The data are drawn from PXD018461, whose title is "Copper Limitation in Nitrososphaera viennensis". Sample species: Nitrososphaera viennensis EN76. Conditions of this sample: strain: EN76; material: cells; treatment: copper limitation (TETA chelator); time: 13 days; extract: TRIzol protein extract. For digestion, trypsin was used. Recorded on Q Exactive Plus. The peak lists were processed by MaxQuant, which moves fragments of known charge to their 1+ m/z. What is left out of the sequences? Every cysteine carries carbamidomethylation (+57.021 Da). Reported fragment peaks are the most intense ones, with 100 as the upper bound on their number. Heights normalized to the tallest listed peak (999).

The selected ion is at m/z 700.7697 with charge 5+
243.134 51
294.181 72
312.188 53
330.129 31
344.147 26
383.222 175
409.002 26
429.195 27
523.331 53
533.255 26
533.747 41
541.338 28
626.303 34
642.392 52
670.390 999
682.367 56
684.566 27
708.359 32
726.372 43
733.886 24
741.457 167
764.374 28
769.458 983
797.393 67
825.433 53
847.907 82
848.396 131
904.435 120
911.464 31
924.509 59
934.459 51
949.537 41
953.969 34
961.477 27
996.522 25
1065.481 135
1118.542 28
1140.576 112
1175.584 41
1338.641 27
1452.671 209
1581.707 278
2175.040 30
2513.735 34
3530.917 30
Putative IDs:
1. RLAISEVPTLAIDDVVILENSSVMHDEAVAHR [0.99]
Formula: C151H251N43O50S | Monoisotopic mass: 3498.8141 Da | Precursor mass error: -0.6 ppm | Backbone bonds with an ion: 16 of 31 | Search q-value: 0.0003 | Protein's organism: Nitrososphaera viennensis | Measured neutral mass: 3498.812 Da
Peak assignments:
b6	670.39
b7	769.46
y14	1581.71
y13	1452.67
y3	383.22
y9	1065.48
y16++	904.44
y15++	847.91
y7	797.39
y6	682.37
b5-H2O	523.33
a6	642.39
LE internal	243.13
y8	934.46
b9-H2O	949.54
y11++	626.30
y17++	953.97
DDV internal	330.13
b5	541.34
y20++	1118.54
y12	1338.64
IDD internal	344.15
y9++	533.26